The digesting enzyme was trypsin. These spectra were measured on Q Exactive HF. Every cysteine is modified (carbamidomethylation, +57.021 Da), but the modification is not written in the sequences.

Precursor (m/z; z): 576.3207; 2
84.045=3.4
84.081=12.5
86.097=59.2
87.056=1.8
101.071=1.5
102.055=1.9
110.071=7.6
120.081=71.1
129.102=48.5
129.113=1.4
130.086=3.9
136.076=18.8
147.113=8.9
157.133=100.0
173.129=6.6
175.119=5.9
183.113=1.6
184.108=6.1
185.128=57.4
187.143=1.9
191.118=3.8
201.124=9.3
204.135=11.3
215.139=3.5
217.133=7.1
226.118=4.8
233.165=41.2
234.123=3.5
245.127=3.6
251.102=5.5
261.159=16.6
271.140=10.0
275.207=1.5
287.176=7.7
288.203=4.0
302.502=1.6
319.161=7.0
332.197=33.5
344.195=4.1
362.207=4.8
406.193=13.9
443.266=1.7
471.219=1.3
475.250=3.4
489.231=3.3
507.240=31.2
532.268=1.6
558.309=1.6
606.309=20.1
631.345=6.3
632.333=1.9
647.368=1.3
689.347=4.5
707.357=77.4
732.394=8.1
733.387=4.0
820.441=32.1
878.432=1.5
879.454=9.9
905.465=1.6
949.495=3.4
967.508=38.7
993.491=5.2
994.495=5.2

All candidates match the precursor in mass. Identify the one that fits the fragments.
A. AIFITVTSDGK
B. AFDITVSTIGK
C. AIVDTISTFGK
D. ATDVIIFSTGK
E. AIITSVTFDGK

(A)
b and y ions matched to peaks: 11 for A, 2 for B, 4 for C, 2 for D and 5 for E.

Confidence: confident, 99%
Identified fragments: {"imm. K-NH3": 84.081, "imm. L/I": 86.097, "imm. F": 120.081, "y1-H2O": 129.102, "y1-NH3": 130.086, "y1": 147.113, "a2": 157.133, "int(TV-CO)": 173.129, "int(TV-H2O)": 183.113, "b2": 185.128, "int(IT-CO)": 187.143, "int(TV)": 201.124, "y2": 204.135, "int(IT)": 215.139, "int(IF-CO)": 233.165, "int(IF)": 261.159, "y3": 319.161, "b3": 332.197, "int(FIT-H2O)": 344.195, "int(FIT)": 362.207, "y4": 406.193, "y9-H2O 2+": 475.250, "y5-H2O": 489.231, "y5": 507.240, "y6": 606.309, "y7-H2O": 689.347, "y7": 707.357, "y8": 820.441, "y9-H2O": 949.495, "y9": 967.508}